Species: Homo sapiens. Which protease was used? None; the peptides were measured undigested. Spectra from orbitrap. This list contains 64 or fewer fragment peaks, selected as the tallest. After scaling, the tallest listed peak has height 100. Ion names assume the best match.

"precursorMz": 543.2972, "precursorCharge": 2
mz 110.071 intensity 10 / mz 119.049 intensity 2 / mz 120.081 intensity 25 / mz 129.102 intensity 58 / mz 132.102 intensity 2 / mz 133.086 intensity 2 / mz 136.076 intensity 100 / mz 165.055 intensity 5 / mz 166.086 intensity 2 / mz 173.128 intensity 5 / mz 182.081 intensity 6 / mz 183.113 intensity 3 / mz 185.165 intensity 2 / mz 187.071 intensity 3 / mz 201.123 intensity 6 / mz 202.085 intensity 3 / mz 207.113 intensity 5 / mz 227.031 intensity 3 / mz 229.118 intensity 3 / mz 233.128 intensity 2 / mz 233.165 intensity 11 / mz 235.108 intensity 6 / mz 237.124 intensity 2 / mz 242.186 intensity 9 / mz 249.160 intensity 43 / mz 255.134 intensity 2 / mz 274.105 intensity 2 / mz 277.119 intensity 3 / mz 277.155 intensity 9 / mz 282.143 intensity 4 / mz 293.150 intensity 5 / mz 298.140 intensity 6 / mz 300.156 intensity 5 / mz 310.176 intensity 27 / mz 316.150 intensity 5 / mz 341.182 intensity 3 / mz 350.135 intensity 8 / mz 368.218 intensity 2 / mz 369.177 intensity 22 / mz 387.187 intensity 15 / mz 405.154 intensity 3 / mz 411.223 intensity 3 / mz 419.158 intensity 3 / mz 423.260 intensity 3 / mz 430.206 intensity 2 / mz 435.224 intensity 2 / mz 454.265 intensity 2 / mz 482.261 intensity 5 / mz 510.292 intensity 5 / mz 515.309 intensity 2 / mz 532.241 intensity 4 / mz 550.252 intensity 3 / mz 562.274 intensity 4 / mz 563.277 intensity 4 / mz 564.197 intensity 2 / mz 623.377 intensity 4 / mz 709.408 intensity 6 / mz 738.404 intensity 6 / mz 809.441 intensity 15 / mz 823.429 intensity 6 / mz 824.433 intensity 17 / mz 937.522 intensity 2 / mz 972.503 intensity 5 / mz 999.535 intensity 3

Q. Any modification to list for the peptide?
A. No, nothing to report.

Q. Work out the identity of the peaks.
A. 182.081 y1, 310.176 y2, 423.260 y3, 510.292 y4, 623.377 y5, 738.404 y6, 809.441 y7, 972.503 y8, 277.155 b2, 293.150 y2-17, 249.160 a2, 173.128 internal LS-28, 183.113 internal LS-18, 187.071 internal AD, 201.123 internal LS, 207.113 internal YA-28, 229.118 internal DL, 235.108 internal YA, 242.186 internal LK, 298.140 internal DLS-18, 300.156 internal ADL, 316.150 internal DLS, 350.135 internal YAD, 387.187 internal ADLS, 136.076 imm. Y

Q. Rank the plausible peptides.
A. {"IYADLSLKY": 0.99}

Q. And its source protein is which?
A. Thioredoxin-related transmembrane protein 2 (TMX2, Q9Y320), residues 176 to 184.